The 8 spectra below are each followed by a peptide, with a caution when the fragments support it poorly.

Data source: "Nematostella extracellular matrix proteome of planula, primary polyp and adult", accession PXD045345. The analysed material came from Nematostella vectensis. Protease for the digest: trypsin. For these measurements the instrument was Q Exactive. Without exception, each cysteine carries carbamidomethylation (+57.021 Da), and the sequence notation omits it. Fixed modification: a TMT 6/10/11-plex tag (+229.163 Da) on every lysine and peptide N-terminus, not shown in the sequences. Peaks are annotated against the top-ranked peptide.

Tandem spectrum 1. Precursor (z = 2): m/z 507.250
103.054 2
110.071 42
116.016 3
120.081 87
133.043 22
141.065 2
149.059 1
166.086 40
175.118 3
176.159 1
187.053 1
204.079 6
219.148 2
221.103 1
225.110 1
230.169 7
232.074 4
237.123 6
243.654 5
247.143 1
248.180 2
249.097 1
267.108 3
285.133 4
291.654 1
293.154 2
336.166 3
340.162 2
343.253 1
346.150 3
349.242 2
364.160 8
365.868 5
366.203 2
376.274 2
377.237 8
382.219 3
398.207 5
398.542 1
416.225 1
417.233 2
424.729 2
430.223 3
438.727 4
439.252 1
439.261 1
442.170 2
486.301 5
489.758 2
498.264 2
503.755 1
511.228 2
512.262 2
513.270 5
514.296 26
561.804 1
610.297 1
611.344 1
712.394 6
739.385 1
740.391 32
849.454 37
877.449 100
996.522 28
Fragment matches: no ion series assigned
Putative peptide: unknown

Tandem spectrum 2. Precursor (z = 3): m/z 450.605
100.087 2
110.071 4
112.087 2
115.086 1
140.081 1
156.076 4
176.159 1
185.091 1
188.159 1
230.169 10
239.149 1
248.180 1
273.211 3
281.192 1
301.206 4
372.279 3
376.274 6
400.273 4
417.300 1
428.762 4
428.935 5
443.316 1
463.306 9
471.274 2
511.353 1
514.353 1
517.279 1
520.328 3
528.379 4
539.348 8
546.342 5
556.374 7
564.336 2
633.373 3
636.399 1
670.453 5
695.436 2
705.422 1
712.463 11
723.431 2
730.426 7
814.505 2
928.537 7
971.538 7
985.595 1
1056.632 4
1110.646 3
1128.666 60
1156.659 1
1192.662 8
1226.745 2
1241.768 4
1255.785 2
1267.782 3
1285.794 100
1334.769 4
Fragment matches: 376.27 y1 +K, 463.31 y2 +S, 301.21 b1 +A, 400.27 b2 +V, 556.37 b3 +R, 546.34 y3-CH4SO, 633.37 y4-CH4SO, 730.43 y5-CH4SO, 985.60 y7-CH4SO, 539.35 b3-NH3, 636.40 b4-NH3, 723.43 b5-NH3, 273.21 a1, 372.28 a2, 528.38 a3, 112.09 immonium R-NH3, 230.17 cleaved tag
Putative peptide: AVRPSM[Oxidation]SK
Probability correct: 0.80

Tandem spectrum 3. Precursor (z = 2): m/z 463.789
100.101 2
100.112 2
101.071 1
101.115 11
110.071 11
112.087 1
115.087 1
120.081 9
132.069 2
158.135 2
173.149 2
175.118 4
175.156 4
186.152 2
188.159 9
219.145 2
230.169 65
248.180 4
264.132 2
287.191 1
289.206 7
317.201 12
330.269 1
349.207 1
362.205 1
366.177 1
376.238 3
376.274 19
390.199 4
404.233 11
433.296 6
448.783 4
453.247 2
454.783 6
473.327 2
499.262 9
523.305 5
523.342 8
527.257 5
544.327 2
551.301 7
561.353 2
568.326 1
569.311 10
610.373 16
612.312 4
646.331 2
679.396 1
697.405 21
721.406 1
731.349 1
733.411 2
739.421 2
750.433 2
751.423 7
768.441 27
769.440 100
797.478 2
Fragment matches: no ion series assigned
Putative peptide: no peptide assigned

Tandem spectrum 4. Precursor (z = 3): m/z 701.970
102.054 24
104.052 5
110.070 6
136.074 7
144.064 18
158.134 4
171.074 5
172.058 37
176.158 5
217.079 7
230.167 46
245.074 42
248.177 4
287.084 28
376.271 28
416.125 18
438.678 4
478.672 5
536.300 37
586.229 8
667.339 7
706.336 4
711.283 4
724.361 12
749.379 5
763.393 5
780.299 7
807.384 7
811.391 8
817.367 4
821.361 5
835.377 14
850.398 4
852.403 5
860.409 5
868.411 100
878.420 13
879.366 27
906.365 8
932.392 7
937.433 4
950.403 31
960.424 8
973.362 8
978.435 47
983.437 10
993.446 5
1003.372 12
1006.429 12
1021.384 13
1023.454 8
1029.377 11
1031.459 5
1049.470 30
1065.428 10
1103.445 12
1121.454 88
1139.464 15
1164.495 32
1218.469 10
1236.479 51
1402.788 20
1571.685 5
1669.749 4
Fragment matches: no ion series assigned
Putative peptide: unassigned

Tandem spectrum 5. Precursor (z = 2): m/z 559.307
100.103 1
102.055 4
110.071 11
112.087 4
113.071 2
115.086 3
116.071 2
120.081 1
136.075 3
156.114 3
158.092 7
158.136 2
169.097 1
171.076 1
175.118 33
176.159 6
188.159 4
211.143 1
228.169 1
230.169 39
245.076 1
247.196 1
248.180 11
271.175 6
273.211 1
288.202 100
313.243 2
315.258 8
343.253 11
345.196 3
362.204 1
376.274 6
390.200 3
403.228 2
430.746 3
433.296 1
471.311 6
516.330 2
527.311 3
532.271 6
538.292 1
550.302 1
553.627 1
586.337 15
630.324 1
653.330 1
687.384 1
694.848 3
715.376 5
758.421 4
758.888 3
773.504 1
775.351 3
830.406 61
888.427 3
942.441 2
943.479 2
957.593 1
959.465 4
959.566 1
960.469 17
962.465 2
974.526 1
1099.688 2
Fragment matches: 175.12 y1 +R, 288.20 y2 +L, 403.23 y3 +D, 532.27 y4 +E, 775.35 y6 +QD, 343.25 b1 +I, 471.31 b2 +Q, 586.34 b3 +D, 715.38 b4 +E, 830.41 b5 +D, 158.09 y1-NH3, 271.18 y2-NH3, 315.26 a1, 687.38 a4, 550.30 p-H2O^2+, 245.08 internal-DE, 102.06 immonium E, 112.09 immonium R-NH3, 230.17 cleaved tag
Putative peptide: IQDEDLR
Probability correct: 0.85
Calculated monoisotopic mass: 1116.5978 Da
Intensity explained: 71%
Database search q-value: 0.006
Residues whose order the peaks leave open: none

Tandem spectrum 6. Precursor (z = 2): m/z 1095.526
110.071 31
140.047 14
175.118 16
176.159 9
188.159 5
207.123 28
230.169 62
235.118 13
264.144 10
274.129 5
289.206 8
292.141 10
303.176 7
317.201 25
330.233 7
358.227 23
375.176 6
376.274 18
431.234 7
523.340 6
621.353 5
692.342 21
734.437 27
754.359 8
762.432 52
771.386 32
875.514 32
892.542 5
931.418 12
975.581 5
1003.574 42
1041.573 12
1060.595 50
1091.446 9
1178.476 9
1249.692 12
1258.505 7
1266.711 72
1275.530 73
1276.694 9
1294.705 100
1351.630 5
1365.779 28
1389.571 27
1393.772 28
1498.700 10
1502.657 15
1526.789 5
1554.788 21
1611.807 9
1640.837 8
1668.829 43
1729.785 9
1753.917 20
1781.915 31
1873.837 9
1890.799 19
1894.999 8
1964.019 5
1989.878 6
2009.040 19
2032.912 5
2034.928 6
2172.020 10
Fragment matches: no ion series assigned
Putative peptide: not identified

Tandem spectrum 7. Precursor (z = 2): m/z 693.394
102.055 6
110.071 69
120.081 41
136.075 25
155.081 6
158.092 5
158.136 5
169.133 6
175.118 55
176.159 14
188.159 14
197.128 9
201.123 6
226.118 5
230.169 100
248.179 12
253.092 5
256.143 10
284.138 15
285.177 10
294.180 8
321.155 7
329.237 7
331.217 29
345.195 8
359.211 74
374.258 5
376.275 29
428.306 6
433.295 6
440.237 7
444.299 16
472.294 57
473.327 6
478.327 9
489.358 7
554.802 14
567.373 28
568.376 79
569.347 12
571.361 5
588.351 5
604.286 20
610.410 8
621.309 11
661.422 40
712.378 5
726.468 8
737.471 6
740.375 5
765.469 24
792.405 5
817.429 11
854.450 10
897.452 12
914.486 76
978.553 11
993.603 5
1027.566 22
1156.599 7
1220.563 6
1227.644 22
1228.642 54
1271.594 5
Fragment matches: 175.12 y1 +R, 621.31 y4 +PWY, 817.43 y6 +PV, 914.49 y7 +P, 1027.57 y8 +I, 359.21 b1 +E, 472.29 b2 +I, 569.35 b3 +P, 765.47 b5 +PV, 158.09 y1-NH3, 321.16 y2-NH3, 604.29 y4-NH3, 897.45 y7-NH3, 331.22 a1, 444.30 a2, 737.47 a5, 294.18 internal-PPV, 740.38 internal-PPVPWY, 102.06 immonium E, 136.08 immonium Y, 230.17 cleaved tag
Putative peptide: EIPPVPWYR
Probability correct: 0.75

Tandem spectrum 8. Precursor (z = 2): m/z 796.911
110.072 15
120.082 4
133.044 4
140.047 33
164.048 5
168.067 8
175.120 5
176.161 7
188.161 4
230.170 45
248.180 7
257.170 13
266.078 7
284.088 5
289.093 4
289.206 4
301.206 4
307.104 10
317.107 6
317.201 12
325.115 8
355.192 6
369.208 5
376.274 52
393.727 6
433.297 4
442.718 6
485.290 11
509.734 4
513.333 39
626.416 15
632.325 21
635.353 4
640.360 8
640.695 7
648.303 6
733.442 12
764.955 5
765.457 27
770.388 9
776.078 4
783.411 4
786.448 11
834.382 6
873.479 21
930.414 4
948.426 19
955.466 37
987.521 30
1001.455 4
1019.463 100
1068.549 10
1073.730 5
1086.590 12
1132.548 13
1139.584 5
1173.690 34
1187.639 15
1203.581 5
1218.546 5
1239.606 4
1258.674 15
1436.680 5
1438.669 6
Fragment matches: no ion series assigned
Putative peptide: not identified